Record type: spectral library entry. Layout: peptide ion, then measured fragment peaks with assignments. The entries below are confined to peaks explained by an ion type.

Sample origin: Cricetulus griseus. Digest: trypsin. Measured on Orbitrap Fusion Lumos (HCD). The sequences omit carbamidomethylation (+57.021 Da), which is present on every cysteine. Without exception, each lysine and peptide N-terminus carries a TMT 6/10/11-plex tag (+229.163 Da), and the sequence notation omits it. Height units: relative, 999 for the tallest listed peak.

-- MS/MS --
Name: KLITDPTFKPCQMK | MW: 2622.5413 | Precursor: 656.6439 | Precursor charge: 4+
# Mass, Abundance, annotation
120.081, 33, imm(F)
230.170, 460, tag ion
294.218, 161, b1^2
350.760, 218, b2^2
376.276, 146, y1
407.302, 166, b3^2
446.733, 49, y5^2
457.825, 88, b4^2
506.334, 32, b5-H2O^2
507.317, 92, y2
515.340, 999, b5^2
578.037, 64, b9^3
587.429, 69, b1
605.384, 45, b7-H2O^2
614.389, 56, b7^2
625.362, 72, y6^2
635.375, 63, y3
687.923, 36, b8^2
698.896, 83, y7^2
700.513, 64, b2
703.435, 130, internal-PTFK
749.420, 64, y8^2
795.406, 61, y4
797.946, 738, y9^2
813.597, 48, b3
866.553, 51, b9^2
892.459, 727, y5
905.984, 70, y11^2
1029.671, 312, b5
1227.772, 31, b7
Estimated probability: 0.99

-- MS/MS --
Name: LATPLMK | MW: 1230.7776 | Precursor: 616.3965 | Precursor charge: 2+
# Mass, Abundance, annotation
183.149, 27, internal-PL-CO
211.144, 52, internal-PL
230.170, 963, tag ion
315.259, 309, a1
343.255, 432, b1
376.276, 322, y1
386.297, 89, a2
414.291, 480, b2
487.345, 109, a3
497.329, 51, b3-H2O
507.317, 262, y2
515.340, 476, b3
594.383, 131, b4-H2O
607.391, 69, prec-H2O^2
620.400, 93, y3
697.481, 62, a5
717.453, 999, y4
725.476, 173, b5
800.492, 26, y5-H2O
818.501, 253, y5
828.522, 30, a6
856.517, 98, b6
871.527, 24, y6-H2O
889.538, 307, y6
Estimated probability: 0.99